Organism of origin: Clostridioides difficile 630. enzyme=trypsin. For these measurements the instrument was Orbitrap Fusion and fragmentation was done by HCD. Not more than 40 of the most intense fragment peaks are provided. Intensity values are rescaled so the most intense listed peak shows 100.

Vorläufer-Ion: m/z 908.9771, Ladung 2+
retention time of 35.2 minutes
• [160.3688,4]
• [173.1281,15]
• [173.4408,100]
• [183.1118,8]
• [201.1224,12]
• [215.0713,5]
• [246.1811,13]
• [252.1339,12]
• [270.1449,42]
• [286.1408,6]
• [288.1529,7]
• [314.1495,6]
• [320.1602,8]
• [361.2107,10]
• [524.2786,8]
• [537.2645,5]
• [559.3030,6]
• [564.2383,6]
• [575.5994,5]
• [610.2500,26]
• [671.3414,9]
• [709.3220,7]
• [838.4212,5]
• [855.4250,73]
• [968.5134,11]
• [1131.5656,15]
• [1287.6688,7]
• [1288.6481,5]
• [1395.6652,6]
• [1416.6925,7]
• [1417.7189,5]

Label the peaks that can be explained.
173.1281,a2
183.1118,b2-18
201.1224,b2
246.1811,y2
270.1449,b3-18
286.1408,EGV internal
288.1529,b3
320.1602,GVY internal
361.2107,y3
524.2786,y4
610.2500,PSFYD internal
671.3414,y5
709.3220,PSFYDV internal
855.4250,y7
968.5134,y8
1131.5656,y9
1287.6688,y11
1416.6925,y12

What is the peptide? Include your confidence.
1. ISSIEGVYIPSFYDVK, 99%

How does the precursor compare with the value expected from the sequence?
With a calculated m/z of 908.9720, the error comes to +5.6 ppm.

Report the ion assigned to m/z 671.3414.
The peak at m/z 671.3414 belongs to y5, i.e. the last 5 residues (FYDVK), charge 1+.

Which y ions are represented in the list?
y2, y3, y4, y5, y7, y8, y9, y11 and y12.